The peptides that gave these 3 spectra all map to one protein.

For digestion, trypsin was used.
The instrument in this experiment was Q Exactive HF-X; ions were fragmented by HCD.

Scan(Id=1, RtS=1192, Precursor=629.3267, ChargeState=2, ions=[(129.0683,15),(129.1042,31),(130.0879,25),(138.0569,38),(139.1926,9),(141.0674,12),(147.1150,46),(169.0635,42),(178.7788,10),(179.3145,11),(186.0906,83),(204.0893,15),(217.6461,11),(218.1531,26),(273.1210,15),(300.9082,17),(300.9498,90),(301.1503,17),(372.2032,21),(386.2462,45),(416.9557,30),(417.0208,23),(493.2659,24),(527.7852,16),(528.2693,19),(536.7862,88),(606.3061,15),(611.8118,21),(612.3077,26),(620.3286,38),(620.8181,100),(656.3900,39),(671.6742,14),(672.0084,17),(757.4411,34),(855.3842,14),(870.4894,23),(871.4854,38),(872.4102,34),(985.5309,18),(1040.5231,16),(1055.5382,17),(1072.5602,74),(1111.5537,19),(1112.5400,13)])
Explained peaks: 147.12 [y1 +K], 218.15 [y2 +A], 386.25 [y4 +PA], 656.39 [y6 +NR], 757.44 [y7 +T], 871.49 [y8 +N], 985.53 [y9 +N], 493.27 [y9^2+], 1072.56 [y10 +S], 536.79 [y10^2+], 186.09 [b2 +GQ], 273.12 [b3 +S], 872.41 [b8], 129.10 [y1-H2O], 130.09 [y1-NH3], 1055.54 [y10-NH3], 527.79 [y10-H2O^2+], 528.27 [y10-NH3^2+], 169.06 [b2-NH3], 855.38 [b8-NH3], 620.82 [prec-NH3^2+], 372.20 [int(TNR)]
Sequences that fit:
1) GQSNNTNRPAAK: 99%

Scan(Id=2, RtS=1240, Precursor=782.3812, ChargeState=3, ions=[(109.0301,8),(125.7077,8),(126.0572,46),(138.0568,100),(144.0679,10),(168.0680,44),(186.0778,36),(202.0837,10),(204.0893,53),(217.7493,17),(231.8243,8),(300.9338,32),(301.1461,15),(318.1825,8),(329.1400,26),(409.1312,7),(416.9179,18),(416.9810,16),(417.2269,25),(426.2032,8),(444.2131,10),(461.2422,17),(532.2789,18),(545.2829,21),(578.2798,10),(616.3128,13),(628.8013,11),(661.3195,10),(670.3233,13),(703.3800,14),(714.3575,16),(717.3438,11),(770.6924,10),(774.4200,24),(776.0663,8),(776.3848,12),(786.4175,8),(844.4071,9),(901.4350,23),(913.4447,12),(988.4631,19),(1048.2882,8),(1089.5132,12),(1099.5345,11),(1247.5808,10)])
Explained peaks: 417.23 [y4], 545.28 [y5 +Q], 616.31 [y6 +A], 844.41 [y8 +NN], 901.44 [y9 +G], 988.46 [y10 +S], 1089.51 [y11 +T], 1247.58 [y13 +GT], 202.08 [b2 +SN], 714.36 [b7], 913.44 [b9 +AQ], 578.28 [b12^2+ +GQG], 628.80 [b13^2+ +T], 670.32 [b14-H2O^2+]
Sequences that fit:
1) SNTSRPAAQGQGTTSGNNAQGANR: 99%

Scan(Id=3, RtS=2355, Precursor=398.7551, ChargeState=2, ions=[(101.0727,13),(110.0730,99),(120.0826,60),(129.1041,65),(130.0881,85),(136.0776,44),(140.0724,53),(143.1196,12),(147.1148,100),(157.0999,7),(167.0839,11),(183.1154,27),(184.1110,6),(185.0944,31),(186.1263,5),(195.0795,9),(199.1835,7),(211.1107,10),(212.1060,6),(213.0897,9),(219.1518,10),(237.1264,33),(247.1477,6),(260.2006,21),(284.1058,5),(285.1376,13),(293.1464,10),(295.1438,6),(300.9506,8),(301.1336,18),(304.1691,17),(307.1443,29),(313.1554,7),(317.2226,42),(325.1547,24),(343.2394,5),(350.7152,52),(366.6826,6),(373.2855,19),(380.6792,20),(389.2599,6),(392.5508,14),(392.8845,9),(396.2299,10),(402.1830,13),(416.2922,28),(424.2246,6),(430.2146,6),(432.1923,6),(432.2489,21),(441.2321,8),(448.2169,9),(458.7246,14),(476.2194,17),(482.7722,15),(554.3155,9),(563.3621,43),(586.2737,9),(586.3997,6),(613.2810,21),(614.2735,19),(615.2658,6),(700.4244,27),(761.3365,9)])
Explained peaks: 147.11 [y1 +K], 260.20 [y2 +I], 373.29 [y3 +I], 586.40 [y5 +NV], 343.24 [y6^2+ +V], 211.11 [b2 +E(-h2o)V], 325.15 [b3 +N], 424.22 [b4 +V], 129.10 [y1-H2O], 130.09 [y1-NH3], 307.14 [b3-H2O], 183.12 [a2], 396.23 [a4]
Sequences that fit:
1) E(-h2o)VNVIIK: 90%

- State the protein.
  Translation initiation factor IF-2 (infB, A0AAW9JZQ6, Carnobacterium maltaromaticum).

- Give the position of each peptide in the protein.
  GQSNNTNRPAAK (123-134), SNTSRPAAQGQGTTSGNNAQGANR (171-194), EVNVIIK (625-631).

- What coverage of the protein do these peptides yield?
  covered=43; length=825 residues; coverage=5%